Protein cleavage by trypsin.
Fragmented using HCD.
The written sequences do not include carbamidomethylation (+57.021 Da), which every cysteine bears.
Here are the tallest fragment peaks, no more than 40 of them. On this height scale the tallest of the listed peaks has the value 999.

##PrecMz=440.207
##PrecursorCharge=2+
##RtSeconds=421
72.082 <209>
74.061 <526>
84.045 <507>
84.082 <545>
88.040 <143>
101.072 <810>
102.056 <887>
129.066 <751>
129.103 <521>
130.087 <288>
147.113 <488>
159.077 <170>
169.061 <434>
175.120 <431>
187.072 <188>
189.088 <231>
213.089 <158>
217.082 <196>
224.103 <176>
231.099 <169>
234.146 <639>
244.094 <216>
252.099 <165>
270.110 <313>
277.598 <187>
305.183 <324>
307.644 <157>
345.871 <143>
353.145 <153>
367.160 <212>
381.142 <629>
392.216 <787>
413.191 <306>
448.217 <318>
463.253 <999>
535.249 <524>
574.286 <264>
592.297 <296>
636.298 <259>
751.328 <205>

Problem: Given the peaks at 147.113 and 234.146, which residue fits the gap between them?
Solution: The observed gap, 87.033, agrees with the residue mass of serine (S), 87.032.

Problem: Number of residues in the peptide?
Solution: 9 amino acid residues.

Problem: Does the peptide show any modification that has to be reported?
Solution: No, there is none to report.

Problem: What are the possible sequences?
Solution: EGTEASASK
Estimated confidence: secure

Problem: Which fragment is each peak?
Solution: y1 +K (147.113); y2 +S (234.146); y3 +A (305.183); y4 +S (392.216); y5 +A (463.253); y6 +E (592.297); b2 +EG (187.072); y1-18 (129.103); y1-17 (130.087); y6-18 (574.286); b2-18 (169.061); b3-18 (270.110); a1 (102.056); a2 (159.077); int TE-18 (213.089); int TE (231.099); T immonium (74.061); E-18 immonium (84.045); K-17 immonium (84.082)
Likely interfering peptide: GADTSSADR, charge 2, m/z 440.19; its peaks: b2 (129.066); y1 (175.120); b3 (244.094); y4 (448.217); y5 (535.249); y6 (636.298); y7 (751.328)